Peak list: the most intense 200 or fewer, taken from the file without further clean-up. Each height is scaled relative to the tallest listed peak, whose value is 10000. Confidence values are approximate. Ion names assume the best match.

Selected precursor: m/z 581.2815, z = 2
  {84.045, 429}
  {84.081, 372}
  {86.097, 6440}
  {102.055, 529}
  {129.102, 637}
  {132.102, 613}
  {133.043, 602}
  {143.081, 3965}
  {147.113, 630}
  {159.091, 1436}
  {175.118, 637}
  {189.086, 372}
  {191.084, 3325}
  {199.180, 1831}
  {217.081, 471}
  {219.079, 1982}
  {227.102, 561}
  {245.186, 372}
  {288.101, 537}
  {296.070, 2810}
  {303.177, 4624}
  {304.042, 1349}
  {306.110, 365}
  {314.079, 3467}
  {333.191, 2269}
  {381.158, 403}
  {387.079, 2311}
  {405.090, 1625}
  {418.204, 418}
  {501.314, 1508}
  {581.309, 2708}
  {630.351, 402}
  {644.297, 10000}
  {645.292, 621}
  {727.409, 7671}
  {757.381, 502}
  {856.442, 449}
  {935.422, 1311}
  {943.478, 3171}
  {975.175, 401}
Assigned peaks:
- 175.118: y1
- 501.314: y4
- 630.351: y5
- 727.409: y6
- 856.442: y7
- 943.478: y8
- 219.079: b2
- 306.110: b3
- 288.101: b3-H2O
- 191.084: a2
- 84.045: E-H2O immonium
- 86.097: L/I immonium
- 102.055: E immonium
Possible identities:
1) SMSEPEVINR - 0.99
Mods: none
Formula: C47H80N14O18S
Precursor error: -1.0 ppm
Explained intensity: 37%
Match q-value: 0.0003
Protein's organism: Plasmodium berghei
Measured neutral mass: 1160.548 Da
Order not fixed by the main ion series: S1-M2, V7-N9

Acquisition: Protein cleavage by trypsin. These spectra were measured on Q Exactive Plus.